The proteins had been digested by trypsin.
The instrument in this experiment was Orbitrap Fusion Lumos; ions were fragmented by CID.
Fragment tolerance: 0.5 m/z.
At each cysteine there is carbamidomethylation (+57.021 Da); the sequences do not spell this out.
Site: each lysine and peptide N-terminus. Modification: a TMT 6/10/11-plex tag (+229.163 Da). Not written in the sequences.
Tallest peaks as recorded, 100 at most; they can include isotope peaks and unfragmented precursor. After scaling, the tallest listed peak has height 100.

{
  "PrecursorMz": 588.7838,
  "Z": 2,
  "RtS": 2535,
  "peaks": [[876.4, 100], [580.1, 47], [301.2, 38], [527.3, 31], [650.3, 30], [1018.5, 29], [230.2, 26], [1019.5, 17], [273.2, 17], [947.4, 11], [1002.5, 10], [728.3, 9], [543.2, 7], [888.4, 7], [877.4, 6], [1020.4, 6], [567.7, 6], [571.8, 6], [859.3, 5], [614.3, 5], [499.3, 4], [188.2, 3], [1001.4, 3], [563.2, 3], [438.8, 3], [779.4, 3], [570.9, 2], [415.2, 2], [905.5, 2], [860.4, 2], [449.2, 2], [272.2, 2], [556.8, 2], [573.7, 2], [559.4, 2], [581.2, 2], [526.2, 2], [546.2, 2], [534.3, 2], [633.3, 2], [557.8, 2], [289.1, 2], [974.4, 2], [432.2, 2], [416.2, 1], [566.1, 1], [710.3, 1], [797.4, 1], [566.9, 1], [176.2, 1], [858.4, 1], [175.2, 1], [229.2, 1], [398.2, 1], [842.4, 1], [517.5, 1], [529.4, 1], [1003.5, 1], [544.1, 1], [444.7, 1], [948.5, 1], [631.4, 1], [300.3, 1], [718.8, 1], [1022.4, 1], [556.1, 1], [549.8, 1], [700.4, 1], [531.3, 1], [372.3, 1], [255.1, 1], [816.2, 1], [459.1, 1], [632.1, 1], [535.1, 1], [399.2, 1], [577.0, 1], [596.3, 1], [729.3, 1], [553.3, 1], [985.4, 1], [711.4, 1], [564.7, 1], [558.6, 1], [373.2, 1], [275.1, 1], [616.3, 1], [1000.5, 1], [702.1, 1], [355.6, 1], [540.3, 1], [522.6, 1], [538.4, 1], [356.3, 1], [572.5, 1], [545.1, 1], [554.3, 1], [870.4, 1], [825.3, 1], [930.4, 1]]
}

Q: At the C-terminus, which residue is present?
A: Arginine [R].

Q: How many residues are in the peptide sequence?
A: The peptide has 8 residues.

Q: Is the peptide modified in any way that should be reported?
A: None.

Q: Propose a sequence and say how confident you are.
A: {"APESNCNR": 0.99}

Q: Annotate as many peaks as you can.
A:
mz,ion
449.2,y3
563.2,y4
650.3,y5
779.4,y6
876.4,y7
438.8,y7++
301.2,b1
527.3,b3
614.3,b4
728.3,b5
888.4,b6
1002.5,b7
272.2,y2-NH3
859.3,y7-NH3
273.2,a1
499.3,a3
580.1,p-H2O++
729.3,b5 iso1
877.4,y7 iso1
1003.5,b7 iso1

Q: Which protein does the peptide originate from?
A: H-2 class II histocompatibility antigen gamma chain (Cd74, P10247), residues 23 to 30.